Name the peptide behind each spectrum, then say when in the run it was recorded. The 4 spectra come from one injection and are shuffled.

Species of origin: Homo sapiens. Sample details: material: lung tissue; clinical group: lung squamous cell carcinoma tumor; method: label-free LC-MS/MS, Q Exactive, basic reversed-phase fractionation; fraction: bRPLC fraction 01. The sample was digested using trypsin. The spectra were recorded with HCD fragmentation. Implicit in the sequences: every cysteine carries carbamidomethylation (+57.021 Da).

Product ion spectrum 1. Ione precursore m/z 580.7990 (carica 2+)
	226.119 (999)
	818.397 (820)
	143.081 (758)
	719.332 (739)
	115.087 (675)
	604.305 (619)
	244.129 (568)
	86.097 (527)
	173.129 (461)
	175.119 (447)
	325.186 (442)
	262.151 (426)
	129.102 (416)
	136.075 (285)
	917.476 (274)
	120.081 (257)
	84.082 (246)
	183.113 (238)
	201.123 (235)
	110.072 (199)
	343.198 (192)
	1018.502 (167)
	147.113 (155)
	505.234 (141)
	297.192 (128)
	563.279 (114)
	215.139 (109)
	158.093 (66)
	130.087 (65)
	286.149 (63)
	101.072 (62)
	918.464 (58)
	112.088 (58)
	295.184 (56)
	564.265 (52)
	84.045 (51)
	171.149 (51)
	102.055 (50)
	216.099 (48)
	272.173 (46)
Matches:
  (+43.01)-VTVVDVNESR (99%)
Fragment annotation: 84.045 E-H2O immonium, 102.055 E immonium, 112.088 R-NH3 immonium, 115.087 a1+, 143.081 b1+, 158.093 y1-NH3+, 173.129 internal TV-CO, 175.119 y1+, 183.113 internal TV-H2O, 201.123 internal TV, 226.119 b2-H2O+, 244.129 b2+, 262.151 y2+, 325.186 b3-H2O+, 343.198 b3+, 505.234 y4+, 604.305 y5+, 719.332 y6+, 818.397 y7+, 917.476 y8+
Retention time: 30.2 min

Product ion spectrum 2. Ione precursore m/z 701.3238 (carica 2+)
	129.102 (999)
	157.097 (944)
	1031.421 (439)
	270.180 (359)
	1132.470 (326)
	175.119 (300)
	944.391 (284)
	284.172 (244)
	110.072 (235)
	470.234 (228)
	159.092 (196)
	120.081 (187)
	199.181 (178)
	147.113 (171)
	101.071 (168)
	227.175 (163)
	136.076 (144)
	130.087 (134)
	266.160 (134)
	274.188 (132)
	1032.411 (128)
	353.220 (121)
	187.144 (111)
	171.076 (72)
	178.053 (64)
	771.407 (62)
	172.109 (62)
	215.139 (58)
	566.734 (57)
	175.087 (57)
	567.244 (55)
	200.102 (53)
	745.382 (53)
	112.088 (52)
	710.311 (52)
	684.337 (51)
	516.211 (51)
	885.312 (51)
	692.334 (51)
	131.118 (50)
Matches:
  (+43.01)-LLTSGCQEGEHK (99%)
Fragment annotation: 101.071 Q immonium, 110.072 H immonium, 129.102 a1+, 130.087 y1-NH3+, 147.113 y1+, 157.097 b1+, 187.144 internal LT-CO, 215.139 internal LT, 266.160 y2-H2O+, 270.180 b2+, 284.172 y2+, 353.220 b3-H2O+, 470.234 y4+, 516.211 y9++, 566.734 y10++, 710.311 y6-NH3+, 944.391 y8+, 1031.421 y9+, 1132.470 y10+
Retention time: 22.7 min

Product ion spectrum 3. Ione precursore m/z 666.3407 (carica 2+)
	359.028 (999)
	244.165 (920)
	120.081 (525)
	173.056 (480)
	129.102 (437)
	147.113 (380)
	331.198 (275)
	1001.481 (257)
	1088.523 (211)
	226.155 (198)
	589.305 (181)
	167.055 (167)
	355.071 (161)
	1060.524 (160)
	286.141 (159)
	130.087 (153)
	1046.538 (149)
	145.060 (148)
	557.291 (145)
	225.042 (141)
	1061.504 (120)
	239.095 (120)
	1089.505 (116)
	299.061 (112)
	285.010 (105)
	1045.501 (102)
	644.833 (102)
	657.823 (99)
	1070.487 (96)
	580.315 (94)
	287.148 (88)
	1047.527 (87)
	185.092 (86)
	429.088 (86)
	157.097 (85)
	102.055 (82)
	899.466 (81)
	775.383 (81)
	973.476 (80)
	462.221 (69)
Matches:
  (+43.01)-EIFRWPESPK (99%)
Fragment annotation: 102.055 E immonium, 120.081 F immonium, 129.102 y1-H2O+, 130.087 y1-NH3+, 145.060 a1+, 147.113 y1+, 157.097 internal SP-CO, 173.056 b1+, 185.092 internal SP, 226.155 y2-H2O+, 244.165 y2+, 286.141 b2+, 331.198 y3+, 557.291 y5+, 580.315 y9++, 589.305 b4+, 657.823 parent-NH3++, 775.383 b5+, 899.466 y7+, 1001.481 b7+, 1046.538 y8+, 1060.524 a8+, 1070.487 b8-H2O+, 1088.523 b8+
Retention time: 48.0 min

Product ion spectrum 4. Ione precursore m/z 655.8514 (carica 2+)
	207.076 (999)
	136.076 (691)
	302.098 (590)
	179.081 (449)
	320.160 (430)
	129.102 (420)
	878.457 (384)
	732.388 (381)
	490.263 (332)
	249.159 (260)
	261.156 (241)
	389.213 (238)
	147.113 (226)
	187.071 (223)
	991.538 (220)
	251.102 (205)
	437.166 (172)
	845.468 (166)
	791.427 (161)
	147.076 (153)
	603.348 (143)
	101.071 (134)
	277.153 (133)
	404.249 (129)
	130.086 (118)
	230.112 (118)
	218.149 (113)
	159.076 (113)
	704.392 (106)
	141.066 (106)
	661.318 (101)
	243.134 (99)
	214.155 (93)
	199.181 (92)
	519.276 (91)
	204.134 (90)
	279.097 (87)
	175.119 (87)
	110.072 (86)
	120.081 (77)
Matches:
  (+43.01)-YILSSGKDSVAK (99%)
Fragment annotation: 129.102 y1-H2O+, 130.086 y1-NH3+, 136.076 Y immonium, 147.113 y1+, 179.081 a1+, 207.076 b1+, 218.149 y2+, 320.160 b2+, 404.249 y4+, 519.276 y5+, 704.392 y7+, 791.427 y8+, 878.457 y9+, 991.538 y10+
Retention time: 25.8 min